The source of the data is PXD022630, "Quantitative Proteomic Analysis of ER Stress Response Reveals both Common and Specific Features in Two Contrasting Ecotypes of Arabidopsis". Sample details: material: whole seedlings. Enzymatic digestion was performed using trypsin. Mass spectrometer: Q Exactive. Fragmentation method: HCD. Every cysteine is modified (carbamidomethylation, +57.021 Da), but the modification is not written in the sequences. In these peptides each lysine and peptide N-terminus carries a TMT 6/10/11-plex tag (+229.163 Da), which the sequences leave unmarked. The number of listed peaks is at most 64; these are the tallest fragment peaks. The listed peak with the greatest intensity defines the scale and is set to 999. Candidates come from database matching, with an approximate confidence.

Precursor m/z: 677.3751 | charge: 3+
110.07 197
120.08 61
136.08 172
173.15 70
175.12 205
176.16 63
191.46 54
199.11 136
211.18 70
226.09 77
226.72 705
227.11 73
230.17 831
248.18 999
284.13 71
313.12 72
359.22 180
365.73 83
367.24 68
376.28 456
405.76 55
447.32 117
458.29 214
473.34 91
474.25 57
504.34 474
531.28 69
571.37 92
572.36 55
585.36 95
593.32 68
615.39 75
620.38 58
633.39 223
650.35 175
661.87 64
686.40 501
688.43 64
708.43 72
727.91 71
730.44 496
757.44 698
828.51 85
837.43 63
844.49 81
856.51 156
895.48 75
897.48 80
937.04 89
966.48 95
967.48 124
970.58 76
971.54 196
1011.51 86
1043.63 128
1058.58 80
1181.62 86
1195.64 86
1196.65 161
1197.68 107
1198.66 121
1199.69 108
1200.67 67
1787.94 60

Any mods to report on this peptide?
No modification to report.

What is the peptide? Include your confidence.
EVLDAVDSQNPEGAK (99%)

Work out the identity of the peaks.
230.17 intact tag; 284.13 internal-PEG; 359.22 b1; 365.73 y5++; 376.28 y1; 447.32 y2; 458.29 b2; 504.34 y3; 571.37 b3; 572.36 b3 isotope; 615.39 y4-H2O; 633.39 y4; 686.40 b4; 730.44 y5; 757.44 b5; 828.51 a6; 844.49 y6; 856.51 b6; 971.54 b7; 1058.58 b8

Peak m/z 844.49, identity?
Ion y6 is the peak at m/z 844.49: the last 6 residues (NPEGAK), charge 1+.